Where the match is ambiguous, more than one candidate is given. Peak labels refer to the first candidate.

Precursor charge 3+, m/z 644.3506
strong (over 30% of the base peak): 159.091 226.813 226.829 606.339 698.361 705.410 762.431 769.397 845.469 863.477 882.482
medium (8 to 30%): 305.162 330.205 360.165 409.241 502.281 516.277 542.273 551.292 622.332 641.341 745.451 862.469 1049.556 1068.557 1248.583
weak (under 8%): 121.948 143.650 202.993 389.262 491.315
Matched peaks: 542.27 -> y4 | 641.34 -> y5 | 698.36 -> y6 | 769.40 -> y7 | 882.48 -> y8 | 1068.56 -> y9 | 491.32 -> b2 | 606.34 -> b3 | 705.41 -> b4 | 762.43 -> b5 | 863.48 -> b6 | 1049.56 -> b7 | 305.16 -> y2-NH3 | 845.47 -> b6-H2O | 159.09 -> imm. W
Sequences that fit: {"[TMTpro]-SVDVGTWIAGVGYRF": "firm, 99%"}
PTMs: a TMTpro tag on the N-terminus | Matched intensity: 68% | Backbone bonds with an ion: 10 of 14

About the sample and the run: Proteins were cut into peptides with trypsin. Acquired on Orbitrap Fusion Lumos.